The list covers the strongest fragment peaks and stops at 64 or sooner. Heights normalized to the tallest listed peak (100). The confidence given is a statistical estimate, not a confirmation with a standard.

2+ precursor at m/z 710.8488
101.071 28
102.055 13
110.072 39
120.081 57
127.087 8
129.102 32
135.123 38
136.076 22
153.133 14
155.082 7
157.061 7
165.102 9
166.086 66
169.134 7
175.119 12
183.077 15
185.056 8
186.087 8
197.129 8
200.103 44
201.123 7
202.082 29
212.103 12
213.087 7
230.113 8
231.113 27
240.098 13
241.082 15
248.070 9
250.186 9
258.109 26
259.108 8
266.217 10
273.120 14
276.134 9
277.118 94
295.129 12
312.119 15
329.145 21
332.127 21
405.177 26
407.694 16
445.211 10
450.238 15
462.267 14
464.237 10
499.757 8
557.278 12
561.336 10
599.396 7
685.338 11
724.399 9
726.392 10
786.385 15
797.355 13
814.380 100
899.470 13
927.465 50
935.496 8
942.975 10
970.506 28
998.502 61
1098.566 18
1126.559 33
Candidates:
* SNAQRQEIAQEF [99%]
Mass error: +6.2 ppm | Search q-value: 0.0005 | Taxon: Mus musculus | Precursor neutral mass: 1419.683 Da | Termini: one end was not made by the enzyme | Residues whose order the peaks leave open: S1-N2, Q4-R5
Peak assignments:
| m/z | ion |
|---|---|
| 101.071 | immonium Q |
| 102.055 | immonium E |
| 120.081 | immonium F |
| 166.086 | y1 |
| 185.056 | b2-NH3 |
| 186.087 | NA internal |
| 200.103 | AQ internal |
| 202.082 | b2 |
| 230.113 | QE-CO internal |
| 240.098 | QE-H2O internal |
| 258.109 | QE internal |
| 273.120 | b3 |
| 277.118 | y2-H2O |
| 295.129 | y2 |
| 329.145 | AQE internal |
| 405.177 | y3-H2O |
| 407.694 | b7(2+) |
| 464.237 | b8(2+) |
| 499.757 | b9(2+) |
| 557.278 | b5 |
| 685.338 | b6 |
| 786.385 | a7 |
| 797.355 | b7-NH3 |
| 814.380 | b7 |
| 899.470 | a8 |
| 927.465 | b8 |
| 970.506 | a9 |
| 998.502 | b9 |
| 1098.566 | a10 |
| 1126.559 | b10 |

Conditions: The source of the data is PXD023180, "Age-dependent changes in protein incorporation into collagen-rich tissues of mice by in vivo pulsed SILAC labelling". Sample source (organism): Mus musculus. The sample: treatment: pulsed SILAC heavy lysine diet. The digest was prepared with trypsin. Fragmentation method: HCD.